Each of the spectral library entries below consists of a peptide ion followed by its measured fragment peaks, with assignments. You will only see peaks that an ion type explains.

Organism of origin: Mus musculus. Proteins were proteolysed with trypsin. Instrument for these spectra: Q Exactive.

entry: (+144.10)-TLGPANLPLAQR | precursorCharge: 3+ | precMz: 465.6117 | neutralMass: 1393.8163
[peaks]
145.108  0.22 "whole tag"
158.092  0.12 "y1-NH3+"
175.119  0.49 "y1+"
183.149  0.14 "int(LP-CO)"
200.103  0.04 "int(AQ)"
211.144  0.08 "int(LP)"
218.162  0.05 "a1+"
246.156  0.11 "b1+"
282.181  0.06 "int(PLA)"
283.139  0.07 "int(PAN)"
286.151  0.08 "y2-NH3+"
292.679  0.06 "y5++"
303.178  0.05 "y2+"
340.161  0.06 "int(GPAN)"
357.188  0.05 "y3-NH3+"
359.240  0.14 "b2+"
374.214  0.16 "y3+"
416.263  0.43 "b3+"
487.299  0.23 "y4+"
556.359  0.08 "a5+"
567.323  0.07 "y5-NH3+"
584.352  1.00 "b5+"
698.395  0.32 "b6+"
811.480  0.03 "b7+"
Estimated confidence: 99%

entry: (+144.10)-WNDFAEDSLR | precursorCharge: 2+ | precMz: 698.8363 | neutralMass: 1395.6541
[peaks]
120.081  0.12 "Imm-F"
145.109  0.62 "whole tag"
158.092  0.17 "y1-NH3+"
175.119  0.77 "y1+"
271.176  0.09 "y2-NH3+"
331.189  0.22 "b1+"
375.235  1.00 "y3+"
445.231  0.12 "b2+"
490.262  0.25 "y4+"
560.259  0.71 "b3+"
690.341  0.21 "y6+"
707.327  0.19 "b4+"
778.364  0.19 "b5+"
837.410  0.92 "y7+"
952.436  0.24 "y8+"
1022.433  0.16 "b7+"
1049.455  0.12 "y9-NH3+"
1066.480  0.63 "y9+"
Estimated confidence: 99%